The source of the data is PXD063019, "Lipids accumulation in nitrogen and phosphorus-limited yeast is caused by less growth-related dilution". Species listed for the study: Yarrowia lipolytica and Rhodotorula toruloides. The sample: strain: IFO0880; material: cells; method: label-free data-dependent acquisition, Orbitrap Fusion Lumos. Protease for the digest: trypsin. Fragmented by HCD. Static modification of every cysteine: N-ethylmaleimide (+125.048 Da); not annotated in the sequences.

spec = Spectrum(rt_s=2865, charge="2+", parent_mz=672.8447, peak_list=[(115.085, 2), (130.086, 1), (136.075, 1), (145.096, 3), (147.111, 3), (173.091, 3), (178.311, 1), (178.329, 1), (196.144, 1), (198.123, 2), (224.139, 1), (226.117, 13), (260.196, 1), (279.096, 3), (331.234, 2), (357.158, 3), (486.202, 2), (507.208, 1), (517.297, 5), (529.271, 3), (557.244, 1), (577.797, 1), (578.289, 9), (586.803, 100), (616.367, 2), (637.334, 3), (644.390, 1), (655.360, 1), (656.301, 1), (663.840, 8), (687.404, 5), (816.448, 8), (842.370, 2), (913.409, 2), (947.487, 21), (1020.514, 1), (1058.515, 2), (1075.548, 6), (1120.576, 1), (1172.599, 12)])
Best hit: ATPQMEAVGEAIK (very high, 99%)
Modifications: none; Molecular formula: C57H97N15O20S; Mass error: -0.5 ppm; Bond coverage: 10 of 12; Order not shown by the fragments: A1-T2, G9-E10
Fragment matches:
y1-NH3+	130.086
a2+	145.096
y1+	147.111
b2+	173.091
int PQ-CO	198.123
int PQ	226.117
y2+	260.196
y3+	331.234
int PQM	357.158
int PQME	486.202
y5+	517.297
y10-H2O++	529.271
y11-H2O++	577.797
y11-NH3++	578.289
y11++	586.803
y6+	616.367
prec-H2O++	663.840
y7+	687.404
y8+	816.448
y9+	947.487
y10-NH3+	1058.515
y10+	1075.548
y11+	1172.599